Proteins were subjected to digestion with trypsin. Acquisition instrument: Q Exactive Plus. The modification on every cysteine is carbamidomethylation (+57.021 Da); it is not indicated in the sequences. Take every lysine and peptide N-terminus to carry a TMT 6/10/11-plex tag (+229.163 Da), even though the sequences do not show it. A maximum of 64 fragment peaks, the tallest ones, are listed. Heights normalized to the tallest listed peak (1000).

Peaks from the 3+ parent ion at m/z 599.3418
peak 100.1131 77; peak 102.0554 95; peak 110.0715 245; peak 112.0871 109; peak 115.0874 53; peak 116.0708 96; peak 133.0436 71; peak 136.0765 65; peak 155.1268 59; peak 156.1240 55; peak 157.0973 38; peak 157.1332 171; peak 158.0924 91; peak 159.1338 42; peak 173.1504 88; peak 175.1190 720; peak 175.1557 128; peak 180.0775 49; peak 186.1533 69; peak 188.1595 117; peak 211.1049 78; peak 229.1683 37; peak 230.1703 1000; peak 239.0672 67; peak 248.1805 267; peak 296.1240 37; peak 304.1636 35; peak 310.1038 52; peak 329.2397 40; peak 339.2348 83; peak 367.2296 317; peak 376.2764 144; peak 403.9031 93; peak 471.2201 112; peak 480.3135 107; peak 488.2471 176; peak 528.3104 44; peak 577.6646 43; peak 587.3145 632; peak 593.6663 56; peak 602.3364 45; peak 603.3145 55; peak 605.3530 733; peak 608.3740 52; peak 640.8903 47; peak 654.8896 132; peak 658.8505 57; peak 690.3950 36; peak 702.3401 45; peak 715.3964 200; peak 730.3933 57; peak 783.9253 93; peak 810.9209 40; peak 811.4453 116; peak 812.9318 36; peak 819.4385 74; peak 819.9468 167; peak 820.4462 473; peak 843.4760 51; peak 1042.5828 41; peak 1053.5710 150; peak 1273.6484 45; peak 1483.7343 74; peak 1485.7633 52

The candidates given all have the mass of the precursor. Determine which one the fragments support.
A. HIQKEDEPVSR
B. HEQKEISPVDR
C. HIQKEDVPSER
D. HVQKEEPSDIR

Answer: C
Tally of matched b and y ions: 10 for A, 4 for B, 13 for C and 6 for D.

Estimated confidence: confident
Peak annotations: y1+ 175.1190 | y2+ 304.1636 | y4+ 488.2471 | y5+ 587.3145 | y6+ 702.3401 | y9++ 658.8505 | y10++ 715.3964 | b1+ 367.2296 | b2+ 480.3135 | b3+ 608.3740 | b6++ 605.3530 | b7++ 654.8896 | b10++ 811.4453 | y1-NH3+ 158.0924 | y4-NH3+ 471.2201 | a1+ 339.2348 | precursor-NH3+++ 593.6663 | internal KED 602.3364 | internal QKED 730.3933 | immonium E 102.0554 | immonium H 110.0715 | immonium R-NH3 112.0871 | whole tag 230.1703